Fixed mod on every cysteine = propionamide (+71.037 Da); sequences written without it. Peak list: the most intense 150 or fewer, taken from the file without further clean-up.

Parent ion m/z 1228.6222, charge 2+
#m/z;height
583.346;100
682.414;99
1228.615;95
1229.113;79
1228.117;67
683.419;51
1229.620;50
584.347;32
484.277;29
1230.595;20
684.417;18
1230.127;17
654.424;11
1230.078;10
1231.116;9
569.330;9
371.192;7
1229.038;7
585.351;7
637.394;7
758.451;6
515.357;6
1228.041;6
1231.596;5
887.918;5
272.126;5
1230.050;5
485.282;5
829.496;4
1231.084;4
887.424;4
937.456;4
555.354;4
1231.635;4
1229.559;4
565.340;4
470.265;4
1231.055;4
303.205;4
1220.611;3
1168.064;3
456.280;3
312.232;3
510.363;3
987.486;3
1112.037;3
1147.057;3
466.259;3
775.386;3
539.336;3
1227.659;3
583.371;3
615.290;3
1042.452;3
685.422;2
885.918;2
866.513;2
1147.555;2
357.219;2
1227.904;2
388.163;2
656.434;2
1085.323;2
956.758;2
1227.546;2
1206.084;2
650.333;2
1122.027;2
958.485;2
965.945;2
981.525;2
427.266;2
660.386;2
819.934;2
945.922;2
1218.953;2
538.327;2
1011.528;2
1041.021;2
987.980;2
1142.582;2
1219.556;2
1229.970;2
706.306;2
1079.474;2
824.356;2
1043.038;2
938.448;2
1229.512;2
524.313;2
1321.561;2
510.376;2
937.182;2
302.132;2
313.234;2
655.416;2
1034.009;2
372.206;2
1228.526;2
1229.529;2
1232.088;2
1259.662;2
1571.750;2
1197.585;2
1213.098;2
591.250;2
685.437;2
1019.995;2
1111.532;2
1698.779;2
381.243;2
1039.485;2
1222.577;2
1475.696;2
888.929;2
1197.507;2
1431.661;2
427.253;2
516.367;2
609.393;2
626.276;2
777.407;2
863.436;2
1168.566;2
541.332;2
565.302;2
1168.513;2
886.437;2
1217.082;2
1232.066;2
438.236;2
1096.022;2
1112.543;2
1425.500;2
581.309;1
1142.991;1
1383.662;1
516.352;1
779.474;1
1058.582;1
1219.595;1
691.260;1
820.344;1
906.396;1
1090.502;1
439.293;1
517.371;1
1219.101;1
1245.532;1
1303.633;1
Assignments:
303.205,y3
515.357,y5
758.451,y7
829.496,y8
1475.696,y14
887.918,y17^2+
937.456,y18^2+
1142.582,y22^2+
272.126,b3
371.192,b4
484.277,b5
583.346,b6
682.414,b7
779.474,b8
866.513,b9
981.525,b10
1197.585,b12
1383.662,b14
1698.779,b17
466.259,b5-18
565.340,b6-18
456.280,a5
555.354,a6
654.424,a7
1228.615,parent^2+
427.253,internal DVVL
485.282,b5 M+1
584.347,b6 M+1
585.351,b6 M+2
683.419,b7 M+1
684.417,b7 M+2
685.422,b7 M+3
1229.113,parent^2+ M+1
Possible identities:
#1 GDVVLVVPSDSEADQ(deam)DAGWLVGVK, probability 0.70
#2 GDVVLVVPSDSEADQDAGWLVGVK with an M+1 precursor, probability 0.25
Source protein: Amphiphysin (AMPH, P49418); Species: Homo sapiens

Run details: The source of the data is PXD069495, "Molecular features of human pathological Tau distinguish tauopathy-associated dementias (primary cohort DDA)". Sample source (organism): Homo sapiens. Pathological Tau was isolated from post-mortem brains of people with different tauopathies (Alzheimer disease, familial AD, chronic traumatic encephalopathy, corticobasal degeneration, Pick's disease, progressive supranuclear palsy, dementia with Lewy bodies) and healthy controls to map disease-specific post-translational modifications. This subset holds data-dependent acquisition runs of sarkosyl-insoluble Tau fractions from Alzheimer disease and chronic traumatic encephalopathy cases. The sample: material: cerebral cortex; clinical group: chronic traumatic encephalopathy; extract: sarkosyl-insoluble fraction. Proteins were digested with trypsin. Instrument of acquisition: timsTOF Pro.